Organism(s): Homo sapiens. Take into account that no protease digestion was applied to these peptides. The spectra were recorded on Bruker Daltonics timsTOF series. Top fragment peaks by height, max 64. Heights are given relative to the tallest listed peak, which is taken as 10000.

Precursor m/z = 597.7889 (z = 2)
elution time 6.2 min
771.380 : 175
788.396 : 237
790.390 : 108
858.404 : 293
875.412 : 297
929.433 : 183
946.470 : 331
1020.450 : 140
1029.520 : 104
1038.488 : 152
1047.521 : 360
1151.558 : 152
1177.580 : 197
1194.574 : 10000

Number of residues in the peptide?
A total of 11 residues.

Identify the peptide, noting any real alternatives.
#1 FTASGEAEARR (99%)

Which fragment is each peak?
1194.574 → parent
1047.521 → y10
946.470 → y9
875.412 → y8
858.404 → y8-NH3
788.396 → y7
929.433 → y9-NH3
771.380 → y7-NH3
1020.450 → b10
1029.520 → y10-H2O

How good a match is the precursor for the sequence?
Calc. m/z 597.7967, error -13.1 ppm.

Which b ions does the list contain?
b10.

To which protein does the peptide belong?
Integrin beta-7 (ITGB7, P26010), residues 69 to 79.

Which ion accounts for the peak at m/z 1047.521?
Assignment for m/z 1047.521: y10, i.e. the last 10 residues (TASGEAEARR), charge 1+.